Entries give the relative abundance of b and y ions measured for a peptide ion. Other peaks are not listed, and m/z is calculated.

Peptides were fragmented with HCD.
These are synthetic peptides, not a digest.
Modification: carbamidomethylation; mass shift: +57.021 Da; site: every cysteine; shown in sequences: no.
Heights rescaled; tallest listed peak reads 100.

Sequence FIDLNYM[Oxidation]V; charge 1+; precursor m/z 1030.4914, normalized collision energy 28
[261.160,21] = b2; [265.122,58] = y2; [376.187,100] = b3
[428.185,65] = y3; [489.271,24] = b4; [542.228,25] = y4
[603.314,39] = b5; [655.312,9] = y5; [766.377,58] = b6

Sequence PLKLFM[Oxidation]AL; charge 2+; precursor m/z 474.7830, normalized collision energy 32
[132.102,100] = y1; [203.139,60] = y2; [211.144,57] = b2
[339.239,28] = b3; [350.174,26] = y3; [373.717,19] = b6++
[409.236,32] = b7++; [452.323,23] = b4; [497.243,17] = y4
[599.392,26] = b5; [738.422,87] = y6; [746.427,17] = b6
[817.464,26] = b7; [851.506,62] = y7

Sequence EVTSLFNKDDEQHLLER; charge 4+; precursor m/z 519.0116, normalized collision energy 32
[175.119,27] = y1; [229.118,13] = b2; [304.162,14] = y2
[334.198,34] = y5++; [398.227,9] = y6++; [417.246,60] = y3
[428.218,5] = y10+++; [462.749,12] = y7++; [466.232,21] = y11+++
[515.255,79] = y12+++; [520.262,20] = y8++; [530.330,67] = y4
[552.950,67] = y13+++; [577.775,41] = y9++; [581.960,100] = y14+++
[615.643,76] = y15+++; [641.823,45] = y10++; [667.389,37] = y5
[698.844,55] = y11++; [772.379,64] = y12++; [795.447,9] = y6
[828.921,13] = y13++; [872.437,6] = y14++; [924.490,5] = y7
[1039.517,8] = y8; [1154.544,12] = y9; [1282.639,1] = y10

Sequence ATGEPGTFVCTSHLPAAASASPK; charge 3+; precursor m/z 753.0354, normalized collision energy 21
[173.092,10] = b2; [230.114,2] = b3; [359.156,32] = b4
[614.278,1] = b7; [699.346,3] = y14++; [729.838,3] = b14++
[748.880,3] = y15++; [799.431,6] = y9; [822.414,3] = y16++
[872.938,2] = y17++; [901.449,3] = y18++; [949.975,100] = y19++
[1014.496,1] = y20++; [1043.007,16] = y21++

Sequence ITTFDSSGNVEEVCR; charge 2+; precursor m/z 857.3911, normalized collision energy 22
[335.150,40] = y2; [434.218,20] = y3; [563.261,20] = y4
[578.282,40] = b5; [692.303,60] = y5; [699.801,20] = y12++
[750.325,100] = y13++; [791.372,20] = y6; [800.849,40] = y14++
[962.436,60] = y8; [1022.479,20] = b10; [1049.468,60] = y9
[1136.500,60] = y10; [1251.527,40] = y11

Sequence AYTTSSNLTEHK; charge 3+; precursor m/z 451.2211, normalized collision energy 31
[147.113,14] = y1; [207.111,100] = y3++; [235.108,16] = b2
[284.172,22] = y2; [314.177,2] = y5++; [371.198,2] = y6++
[413.214,7] = y3; [414.714,4] = y7++; [458.230,16] = y8++
[508.754,16] = y9++; [514.262,33] = y4; [559.278,20] = y10++
[627.346,14] = y5; [741.389,11] = y6; [828.421,20] = y7
[915.453,44] = y8; [1016.501,7] = y9

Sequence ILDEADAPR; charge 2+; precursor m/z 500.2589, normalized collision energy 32
[175.119,3] = y1; [227.175,15] = b2; [272.172,5] = y2
[342.202,5] = b3; [343.209,27] = y3; [458.236,9] = y4
[529.273,19] = y5; [658.315,23] = y6; [773.342,100] = y7
[886.427,25] = y8

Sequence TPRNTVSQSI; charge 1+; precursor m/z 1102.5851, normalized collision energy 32
[355.209,31] = b3; [469.252,20] = b4; [533.293,11] = y5
[570.299,11] = b5; [634.341,35] = y6; [756.400,17] = b7
[884.458,14] = b8; [904.485,100] = y8; [971.490,35] = b9
[1001.537,45] = y9

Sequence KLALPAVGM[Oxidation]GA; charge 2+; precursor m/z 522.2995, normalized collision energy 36
[147.076,75] = y2; [242.186,12] = b2; [262.184,6] = b5++
[294.112,41] = y3; [297.702,6] = b6++; [313.223,21] = b3
[347.237,10] = b7++; [351.133,30] = y4; [375.747,15] = b8++
[426.307,84] = b4; [450.202,19] = y5; [521.239,5] = y6
[523.360,2] = b5; [594.397,93] = b6; [618.292,82] = y7
[693.466,42] = b7; [731.376,5] = y8; [750.487,100] = b8
[897.523,10] = b9

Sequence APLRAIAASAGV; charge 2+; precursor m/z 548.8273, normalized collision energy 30
[118.086,34] = y1; [169.097,6] = b2; [175.108,100] = y2
[246.145,22] = y3; [282.181,2] = b3; [311.705,7] = b6++
[333.177,16] = y4; [347.224,12] = b7++; [382.742,9] = b8++
[404.214,11] = y5; [426.259,31] = b9++; [438.282,6] = b4
[461.777,11] = b10++; [475.251,8] = y6; [490.288,12] = b11++
[509.319,5] = b5; [513.309,4] = y11++; [622.404,35] = b6
[693.441,44] = b7; [764.478,54] = b8; [851.510,54] = b9
[922.547,81] = b10; [928.557,6] = y10; [979.568,38] = b11

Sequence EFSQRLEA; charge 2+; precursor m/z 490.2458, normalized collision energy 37
[219.098,1] = y2; [277.118,4] = b2; [488.283,21] = y4
[616.341,19] = y5; [648.310,4] = b5; [703.373,100] = y6
[761.394,2] = b6; [850.442,8] = y7

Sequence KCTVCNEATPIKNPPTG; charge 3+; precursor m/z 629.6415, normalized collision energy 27
[177.087,2] = y2; [274.140,11] = y3; [289.133,4] = b2
[371.193,67] = y4; [382.165,4] = b6++; [390.181,4] = b3
[412.237,95] = y8++; [446.686,52] = b7++; [462.761,18] = y9++
[482.205,11] = b8++; [485.235,10] = y5; [489.249,15] = b4
[532.729,29] = b9++; [613.330,15] = y6; [649.280,15] = b5
[701.844,4] = b12++; [726.414,8] = y7; [758.866,30] = b13++
[763.323,13] = b6; [807.392,4] = b14++; [823.467,100] = y8
[892.365,22] = b7; [924.515,19] = y9; [963.402,28] = b8
[995.552,4] = y10; [1064.450,22] = b9; [1274.587,2] = b11

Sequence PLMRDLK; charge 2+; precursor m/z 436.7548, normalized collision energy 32
[147.113,42] = y1; [211.144,14] = b2; [260.197,51] = y2
[307.160,21] = b5++; [375.224,3] = y3; [388.228,3] = y6++
[498.286,8] = b4; [531.325,7] = y4; [613.313,100] = b5
[662.365,72] = y5; [726.397,12] = b6; [775.449,79] = y6

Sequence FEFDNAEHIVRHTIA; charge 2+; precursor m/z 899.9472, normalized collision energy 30
[277.118,87] = b2; [441.246,28] = y4; [539.214,13] = b4
[597.347,62] = y5; [630.844,54] = y11++; [679.828,24] = b11++
[688.357,17] = y12++; [696.415,100] = y6; [724.294,13] = b6
[748.357,33] = b12++; [761.892,80] = y13++; [798.881,84] = b13++
[809.499,61] = y7; [855.423,52] = b14++; [946.558,82] = y8
[990.395,45] = b8; [1075.601,50] = y9; [1103.479,29] = b9
[1146.638,42] = y10; [1202.548,28] = b10; [1260.681,17] = y11
[1358.649,22] = b11; [1375.708,18] = y12; [1522.776,15] = y13